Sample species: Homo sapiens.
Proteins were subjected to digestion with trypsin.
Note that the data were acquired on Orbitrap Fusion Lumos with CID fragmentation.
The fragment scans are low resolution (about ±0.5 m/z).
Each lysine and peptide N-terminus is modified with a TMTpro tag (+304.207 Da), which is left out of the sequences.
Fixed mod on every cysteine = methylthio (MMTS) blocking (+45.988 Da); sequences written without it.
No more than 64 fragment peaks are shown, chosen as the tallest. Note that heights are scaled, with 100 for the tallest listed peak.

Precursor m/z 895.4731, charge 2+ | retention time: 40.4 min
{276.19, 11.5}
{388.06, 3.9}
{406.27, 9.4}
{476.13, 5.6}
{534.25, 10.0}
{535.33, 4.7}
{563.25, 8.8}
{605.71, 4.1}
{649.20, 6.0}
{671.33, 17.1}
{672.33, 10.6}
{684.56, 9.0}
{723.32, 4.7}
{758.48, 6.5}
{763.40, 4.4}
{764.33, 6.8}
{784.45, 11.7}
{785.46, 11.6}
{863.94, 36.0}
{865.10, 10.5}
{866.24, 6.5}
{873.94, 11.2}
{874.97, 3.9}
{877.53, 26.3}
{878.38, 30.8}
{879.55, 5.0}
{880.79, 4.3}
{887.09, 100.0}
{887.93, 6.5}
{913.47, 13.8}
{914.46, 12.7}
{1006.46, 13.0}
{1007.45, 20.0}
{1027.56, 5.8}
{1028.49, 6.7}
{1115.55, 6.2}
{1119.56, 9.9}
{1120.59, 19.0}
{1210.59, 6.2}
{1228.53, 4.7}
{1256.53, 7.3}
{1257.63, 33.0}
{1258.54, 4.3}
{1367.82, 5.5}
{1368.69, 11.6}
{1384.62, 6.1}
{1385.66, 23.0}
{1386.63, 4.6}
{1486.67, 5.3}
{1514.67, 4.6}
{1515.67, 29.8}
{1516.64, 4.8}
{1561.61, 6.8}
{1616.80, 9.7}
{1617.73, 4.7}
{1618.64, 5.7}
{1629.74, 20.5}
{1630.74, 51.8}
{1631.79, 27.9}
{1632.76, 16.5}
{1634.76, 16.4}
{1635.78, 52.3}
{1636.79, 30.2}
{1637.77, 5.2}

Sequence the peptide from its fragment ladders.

With m/z 895.4731 and charge 2+, the precursor has a neutral mass of 1788.932 Da.

y ladder, starting at 19.018 for water plus a proton, read from the C-terminus:
y2 276.19: +257.17 = a gap, perhaps A + W, or E + Q, or R + T
y4 476.13: +199.94 = a gap, perhaps A + E, or L/I + S, or T + V
y5 563.25: +87.12 = S
y7 763.40: +200.15 = a gap, perhaps A + E, or L/I + S, or T + V
y8 877.53: +114.13 = N
y9 1006.46: +128.93 = E
y10 1119.56: +113.10 = L/I
y11 1256.53: +136.97 = H
y12 1384.62: +128.09 = Q
The last y ion falls 405.32 short of MH+, which corresponds to T with the terminal +304.21

b series read N-terminus first; origin at a proton (1.007):
b1 406.27: +405.26 = T with the terminal +304.21
b2 534.25: +127.98 = Q
b3 671.33: +137.08 = H
b4 784.45: +113.12 = L/I
b5 913.47: +129.02 = E
b6 1027.56: +114.09 = N
b(n) 1385.66: +358.10 = an unread stretch
b(n) 1514.67: +129.01 = E
MH+ less water exceeds the last b ion by 257.26, corresponding to a gap, perhaps A + W, or E + Q, or R + T

Between the cleavages of b 1385.66 and y 476.13, by the precursor mass: 70.84 = A

Together the steps give TQHLEN{200.15}SAE{257.17}, with each open stretch written as its mass. Mass does not tell L from I, so L stands for either.

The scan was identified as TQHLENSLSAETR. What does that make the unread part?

200.15 = SL (calculated 200.116)
257.17 = TR (calculated 257.149)
The peptide's calculated mass is 1788.929 Da.

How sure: high
Interpreted peaks: 276.19 -> y2, 406.27 -> b1, 476.13 -> y4, 534.25 -> b2, 535.33 -> b2 isotope, 563.25 -> y5, 671.33 -> b3, 763.40 -> y7, 784.45 -> b4, 877.53 -> y8, 913.47 -> b5, 1006.46 -> y9, 1027.56 -> b6, 1119.56 -> y10, 1210.59 -> b8-NH3, 1256.53 -> y11, 1368.69 -> b10-NH3, 1384.62 -> y12, 1385.66 -> b10, 1386.63 -> b10 isotope, 1486.67 -> a11, 1514.67 -> b11